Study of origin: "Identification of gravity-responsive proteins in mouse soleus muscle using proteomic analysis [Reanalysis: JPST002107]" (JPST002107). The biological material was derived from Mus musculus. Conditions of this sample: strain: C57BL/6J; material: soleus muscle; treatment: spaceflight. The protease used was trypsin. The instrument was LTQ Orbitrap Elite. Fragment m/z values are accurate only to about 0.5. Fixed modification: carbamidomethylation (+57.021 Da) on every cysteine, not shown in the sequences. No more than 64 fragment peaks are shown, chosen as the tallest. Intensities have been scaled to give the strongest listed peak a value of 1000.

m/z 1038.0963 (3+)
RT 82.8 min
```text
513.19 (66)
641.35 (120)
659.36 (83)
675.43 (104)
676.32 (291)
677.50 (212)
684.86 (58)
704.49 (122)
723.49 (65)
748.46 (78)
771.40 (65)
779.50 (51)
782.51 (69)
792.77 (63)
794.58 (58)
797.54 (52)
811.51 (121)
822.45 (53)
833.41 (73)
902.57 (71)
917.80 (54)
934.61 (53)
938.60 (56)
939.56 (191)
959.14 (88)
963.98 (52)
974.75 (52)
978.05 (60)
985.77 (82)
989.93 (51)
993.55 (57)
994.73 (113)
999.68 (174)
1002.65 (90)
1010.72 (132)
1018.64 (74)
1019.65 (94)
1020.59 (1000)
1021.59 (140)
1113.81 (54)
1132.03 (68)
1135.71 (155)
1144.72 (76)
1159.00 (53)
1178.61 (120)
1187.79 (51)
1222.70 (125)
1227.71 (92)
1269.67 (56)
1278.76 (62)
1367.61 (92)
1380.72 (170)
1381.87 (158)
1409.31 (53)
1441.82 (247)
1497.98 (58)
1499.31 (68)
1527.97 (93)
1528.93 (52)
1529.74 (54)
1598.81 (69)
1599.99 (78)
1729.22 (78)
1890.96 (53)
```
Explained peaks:
- 704.49: y6 or b5
- 833.41: b6
- 902.57: y16²⁺
- 959.14: y17-H2O²⁺
- 1135.71: y10
- 1178.61: b9
- 1222.70: y11
- 1380.72: b11
- 1381.87: b11 M+1
- 1598.81: b13
- 1599.99: b13 M+1
- 1890.96: b15
Likeliest peptide: VYDYYETDEMAFAEYSSPCSTDKQNV
Certainty: 90%
Modifications: only the fixed ones; Theoretical neutral mass: 3111.2638 Da; Precursor error: +1.1 ppm; Matched intensity: 19%; Cleavages seen: 7 of 25; Species: Mus musculus; Order not fixed by the main ion series: V1-E6, T7-E9, F12-A13, E14-Y15, S17-V26